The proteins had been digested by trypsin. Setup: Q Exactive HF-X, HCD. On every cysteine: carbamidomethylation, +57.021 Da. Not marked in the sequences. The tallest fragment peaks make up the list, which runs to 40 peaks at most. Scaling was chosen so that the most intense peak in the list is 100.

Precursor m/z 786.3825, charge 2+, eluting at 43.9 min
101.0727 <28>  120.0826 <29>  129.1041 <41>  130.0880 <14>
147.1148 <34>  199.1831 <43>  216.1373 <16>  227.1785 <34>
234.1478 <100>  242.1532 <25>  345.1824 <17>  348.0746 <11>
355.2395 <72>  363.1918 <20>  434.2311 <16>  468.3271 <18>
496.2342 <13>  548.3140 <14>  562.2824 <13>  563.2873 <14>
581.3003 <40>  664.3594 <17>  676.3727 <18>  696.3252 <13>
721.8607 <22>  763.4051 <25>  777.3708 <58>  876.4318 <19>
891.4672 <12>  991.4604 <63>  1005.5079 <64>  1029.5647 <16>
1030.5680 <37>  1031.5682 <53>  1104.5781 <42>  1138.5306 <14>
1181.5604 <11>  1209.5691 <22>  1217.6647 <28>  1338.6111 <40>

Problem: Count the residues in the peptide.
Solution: 13 residues in total.

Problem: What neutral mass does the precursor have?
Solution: Neutral mass = 2 × (m/z − 1.00728) = 1570.750 Da.

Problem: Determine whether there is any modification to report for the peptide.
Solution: The answer is no.

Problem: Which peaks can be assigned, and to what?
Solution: 120.0826 = imm. F, 129.1041 = y1-H2O+, 130.0880 = y1-NH3+, 147.1148 = y1+, 216.1373 = y2-H2O+, 234.1478 = y2+, 345.1824 = y3-H2O+, 363.1918 = y3+, 434.2311 = y4+, 496.2342 = b8++, 563.2873 = y5-H2O+, 581.3003 = y5+, 696.3252 = y6+, 721.8607 = y12++, 777.3708 = precursor-H2O++, 876.4318 = b7+, 991.4604 = b8+, 1138.5306 = b9+, 1209.5691 = b10+, 1338.6111 = b11+

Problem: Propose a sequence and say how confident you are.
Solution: ERNETFVDFAESK
Confidence: 99%
Another precursor seems to contribute: ILQLVNQSQSNLSK/2 at m/z 786.45, with 227.1785 = b2+, 355.2395 = b3+, 468.3271 = b4+, 548.3140 = y5+, 676.3727 = y6+, 763.4051 = y7+, 891.4672 = y8+, 1005.5079 = y9+, 1104.5781 = y10+, 1217.6647 = y11+